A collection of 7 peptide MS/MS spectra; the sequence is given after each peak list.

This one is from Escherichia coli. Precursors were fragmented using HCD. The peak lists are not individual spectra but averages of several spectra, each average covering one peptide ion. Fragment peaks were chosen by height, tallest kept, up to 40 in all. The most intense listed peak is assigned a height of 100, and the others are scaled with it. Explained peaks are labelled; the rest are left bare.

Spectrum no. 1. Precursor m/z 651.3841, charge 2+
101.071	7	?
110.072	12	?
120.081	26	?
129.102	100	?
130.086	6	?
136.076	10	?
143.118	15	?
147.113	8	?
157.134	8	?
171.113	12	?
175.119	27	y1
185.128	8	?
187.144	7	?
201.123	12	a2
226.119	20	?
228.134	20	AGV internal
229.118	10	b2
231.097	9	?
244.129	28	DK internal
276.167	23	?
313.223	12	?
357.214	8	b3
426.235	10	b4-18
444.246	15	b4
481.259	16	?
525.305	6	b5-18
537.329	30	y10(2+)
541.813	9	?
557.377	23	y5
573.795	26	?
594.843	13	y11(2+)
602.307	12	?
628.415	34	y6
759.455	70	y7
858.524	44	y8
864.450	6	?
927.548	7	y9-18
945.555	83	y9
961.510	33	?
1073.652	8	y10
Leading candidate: IDKSVMAGVIIR
How sure: firm

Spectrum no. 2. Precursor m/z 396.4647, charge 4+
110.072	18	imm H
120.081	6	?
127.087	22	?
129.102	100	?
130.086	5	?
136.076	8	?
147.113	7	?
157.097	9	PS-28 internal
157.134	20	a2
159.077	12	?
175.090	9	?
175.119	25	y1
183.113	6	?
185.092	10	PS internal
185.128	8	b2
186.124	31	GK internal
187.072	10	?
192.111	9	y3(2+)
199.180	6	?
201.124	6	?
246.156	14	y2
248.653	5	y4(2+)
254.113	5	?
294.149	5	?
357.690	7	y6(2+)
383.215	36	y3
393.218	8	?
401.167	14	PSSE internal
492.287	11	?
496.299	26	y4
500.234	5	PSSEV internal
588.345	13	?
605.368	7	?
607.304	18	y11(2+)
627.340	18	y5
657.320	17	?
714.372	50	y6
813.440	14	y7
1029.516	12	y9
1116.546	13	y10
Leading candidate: IAGKPSSEVSMIHAR
How sure: firm

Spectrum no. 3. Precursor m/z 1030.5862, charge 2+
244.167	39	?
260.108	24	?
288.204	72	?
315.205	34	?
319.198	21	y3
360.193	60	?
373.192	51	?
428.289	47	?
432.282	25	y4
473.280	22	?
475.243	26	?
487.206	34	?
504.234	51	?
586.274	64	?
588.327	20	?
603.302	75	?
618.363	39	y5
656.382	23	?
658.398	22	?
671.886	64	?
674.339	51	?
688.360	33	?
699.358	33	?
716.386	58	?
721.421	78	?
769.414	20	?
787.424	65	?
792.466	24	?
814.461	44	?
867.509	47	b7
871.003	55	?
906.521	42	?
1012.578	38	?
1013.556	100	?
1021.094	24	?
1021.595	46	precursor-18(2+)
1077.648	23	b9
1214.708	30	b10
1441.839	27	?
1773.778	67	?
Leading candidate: IIINRQEPLHQ[+0.9840]VWLATK
How sure: good

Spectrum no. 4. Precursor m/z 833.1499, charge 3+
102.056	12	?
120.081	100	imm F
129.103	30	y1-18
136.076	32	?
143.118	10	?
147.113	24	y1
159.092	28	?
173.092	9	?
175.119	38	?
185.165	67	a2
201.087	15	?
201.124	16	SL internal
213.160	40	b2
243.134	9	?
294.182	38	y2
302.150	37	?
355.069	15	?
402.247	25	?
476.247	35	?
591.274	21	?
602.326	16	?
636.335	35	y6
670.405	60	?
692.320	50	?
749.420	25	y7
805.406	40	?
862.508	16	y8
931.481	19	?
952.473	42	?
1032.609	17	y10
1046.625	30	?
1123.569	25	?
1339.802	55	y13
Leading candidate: IVSSLVADIIM[+15.9949]PPLGLLIGGIDFK
How sure: good

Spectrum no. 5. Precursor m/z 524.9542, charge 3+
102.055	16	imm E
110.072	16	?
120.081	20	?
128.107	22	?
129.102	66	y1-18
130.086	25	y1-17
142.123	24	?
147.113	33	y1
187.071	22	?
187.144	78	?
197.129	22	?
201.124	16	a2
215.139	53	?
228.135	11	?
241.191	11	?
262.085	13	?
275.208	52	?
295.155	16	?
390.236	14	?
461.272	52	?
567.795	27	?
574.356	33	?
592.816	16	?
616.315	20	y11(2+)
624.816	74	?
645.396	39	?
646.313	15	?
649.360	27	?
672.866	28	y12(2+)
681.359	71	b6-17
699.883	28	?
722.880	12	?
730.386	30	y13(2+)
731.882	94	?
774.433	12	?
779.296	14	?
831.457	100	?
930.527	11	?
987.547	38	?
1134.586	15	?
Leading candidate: IDLLDKAEAEEKAK
How sure: good

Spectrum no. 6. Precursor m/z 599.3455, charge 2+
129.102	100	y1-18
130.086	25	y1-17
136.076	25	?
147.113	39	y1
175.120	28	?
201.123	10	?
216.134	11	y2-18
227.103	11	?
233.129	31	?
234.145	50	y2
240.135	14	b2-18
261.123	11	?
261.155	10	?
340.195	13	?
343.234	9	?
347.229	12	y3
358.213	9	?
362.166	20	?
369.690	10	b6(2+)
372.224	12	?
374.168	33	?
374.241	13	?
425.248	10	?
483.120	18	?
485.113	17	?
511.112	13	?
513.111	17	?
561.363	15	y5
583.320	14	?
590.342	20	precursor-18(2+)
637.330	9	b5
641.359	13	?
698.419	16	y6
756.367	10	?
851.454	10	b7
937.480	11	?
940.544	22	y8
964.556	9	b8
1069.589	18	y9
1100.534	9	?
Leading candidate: KEEIHTLLSK
How sure: firm

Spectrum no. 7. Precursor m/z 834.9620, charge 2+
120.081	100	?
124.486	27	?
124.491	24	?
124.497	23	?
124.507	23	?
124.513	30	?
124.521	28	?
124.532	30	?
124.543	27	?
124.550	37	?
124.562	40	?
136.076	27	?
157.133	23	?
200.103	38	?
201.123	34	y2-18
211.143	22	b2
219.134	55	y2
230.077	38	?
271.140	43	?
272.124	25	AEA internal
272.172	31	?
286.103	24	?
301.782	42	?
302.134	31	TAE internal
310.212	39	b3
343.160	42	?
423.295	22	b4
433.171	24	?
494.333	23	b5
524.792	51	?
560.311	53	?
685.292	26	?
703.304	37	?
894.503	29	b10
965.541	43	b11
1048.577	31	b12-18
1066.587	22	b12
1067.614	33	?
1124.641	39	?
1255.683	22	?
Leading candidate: IPVIAGTGANATAEAISL
How sure: good